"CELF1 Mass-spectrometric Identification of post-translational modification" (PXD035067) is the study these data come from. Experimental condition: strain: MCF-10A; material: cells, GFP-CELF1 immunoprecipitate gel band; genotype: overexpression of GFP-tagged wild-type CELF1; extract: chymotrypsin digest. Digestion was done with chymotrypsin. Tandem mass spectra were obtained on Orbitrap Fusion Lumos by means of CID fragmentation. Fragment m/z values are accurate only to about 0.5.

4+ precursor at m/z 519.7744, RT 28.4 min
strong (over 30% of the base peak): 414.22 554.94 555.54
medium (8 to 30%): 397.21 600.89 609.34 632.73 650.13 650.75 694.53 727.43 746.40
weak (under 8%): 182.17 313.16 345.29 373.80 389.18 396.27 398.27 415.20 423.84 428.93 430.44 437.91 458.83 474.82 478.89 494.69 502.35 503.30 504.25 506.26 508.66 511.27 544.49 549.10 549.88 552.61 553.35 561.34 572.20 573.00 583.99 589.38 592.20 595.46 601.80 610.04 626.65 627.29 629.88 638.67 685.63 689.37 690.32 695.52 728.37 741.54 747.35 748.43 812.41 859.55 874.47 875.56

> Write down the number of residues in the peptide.
18 residues long.

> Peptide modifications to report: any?
No.

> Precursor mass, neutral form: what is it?
(m/z − 1.00728) × 4 = 2075.068 Da.

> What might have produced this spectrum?
#1 KGIDFKEDGNILGHKLEY - 0.99

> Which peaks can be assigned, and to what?
  554.94 y_14+++
  414.22 b_4
  632.73 b_17+++
  650.13 y_17+++
  397.21 b_4-NH3
  746.40 y_6
  694.53 y_12++ or b_13++
  609.34 b_11++
  415.20 b_4 13C
  747.35 y_6 13C
  398.27 b_4-NH3 13C
  182.17 y_1
  629.88 y_11++
  396.27 b_4-H2O
  561.34 b_5

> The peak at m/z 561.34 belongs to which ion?
The peak at m/z 561.34 is b_5: the first 5 residues (KGIDF), charge 1+.